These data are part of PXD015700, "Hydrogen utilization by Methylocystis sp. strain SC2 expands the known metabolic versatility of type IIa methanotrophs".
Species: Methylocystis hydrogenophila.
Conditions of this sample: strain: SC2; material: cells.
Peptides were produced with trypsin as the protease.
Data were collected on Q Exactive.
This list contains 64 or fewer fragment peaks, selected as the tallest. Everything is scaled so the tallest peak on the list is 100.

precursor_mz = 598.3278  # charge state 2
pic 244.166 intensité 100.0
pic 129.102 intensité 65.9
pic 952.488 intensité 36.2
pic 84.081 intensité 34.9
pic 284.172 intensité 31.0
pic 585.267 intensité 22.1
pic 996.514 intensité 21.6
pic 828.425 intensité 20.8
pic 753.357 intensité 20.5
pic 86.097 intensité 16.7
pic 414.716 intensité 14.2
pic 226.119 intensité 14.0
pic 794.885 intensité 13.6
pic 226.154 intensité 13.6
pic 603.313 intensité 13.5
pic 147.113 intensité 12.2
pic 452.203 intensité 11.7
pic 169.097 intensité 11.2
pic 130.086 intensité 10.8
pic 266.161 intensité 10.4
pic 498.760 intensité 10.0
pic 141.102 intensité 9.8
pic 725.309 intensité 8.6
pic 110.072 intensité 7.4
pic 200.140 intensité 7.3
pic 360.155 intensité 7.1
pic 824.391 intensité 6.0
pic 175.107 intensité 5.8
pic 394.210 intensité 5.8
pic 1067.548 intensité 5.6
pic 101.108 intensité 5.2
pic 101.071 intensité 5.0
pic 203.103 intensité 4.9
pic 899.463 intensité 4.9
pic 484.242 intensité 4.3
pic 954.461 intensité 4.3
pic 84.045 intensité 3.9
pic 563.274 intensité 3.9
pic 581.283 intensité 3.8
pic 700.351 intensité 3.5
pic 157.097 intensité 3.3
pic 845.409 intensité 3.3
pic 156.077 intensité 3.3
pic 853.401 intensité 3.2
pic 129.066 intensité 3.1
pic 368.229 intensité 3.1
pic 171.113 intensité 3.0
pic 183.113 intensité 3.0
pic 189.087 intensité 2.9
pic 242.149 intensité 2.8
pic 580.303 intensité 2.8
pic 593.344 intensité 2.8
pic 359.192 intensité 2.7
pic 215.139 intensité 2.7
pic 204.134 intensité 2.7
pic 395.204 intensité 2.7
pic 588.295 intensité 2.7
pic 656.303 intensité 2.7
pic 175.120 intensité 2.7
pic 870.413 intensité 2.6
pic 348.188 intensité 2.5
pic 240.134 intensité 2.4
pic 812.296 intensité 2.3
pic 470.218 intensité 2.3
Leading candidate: KAPAPQPFDPK - high, 99%
Modified residues: none
Calculated mass: 1194.6397 Da
Mass error: +1.1 ppm
Intensity explained: 69%
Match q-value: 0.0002
Measured neutral mass: 1194.641 Da
Order taken from the database: P5-Q6, P7-F8
Fragment assignments:
y(2)	244.166
y(1)-H2O	129.102
b(9)	952.488
immonium K-NH3	84.081
internal PQPFD	585.267
y(9)	996.514
y(7)	828.425
y(7) 2+	414.716
internal PQ	226.119
y(2)-H2O	226.154
y(5)	603.313
y(1)	147.113
internal AP	169.097
y(1)-NH3	130.086
y(9) 2+	498.760
internal AP-CO	141.102
b(2)	200.140
internal PFD	360.155
internal PAPQ	394.210
y(10)	1067.548
a(1)	101.108
immonium Q	101.071
y(8)	899.463
immonium Q-NH3	84.045
b(4)	368.229
b(2)-NH3	183.113
b(6)	593.344
y(3)	359.192
internal APA	240.134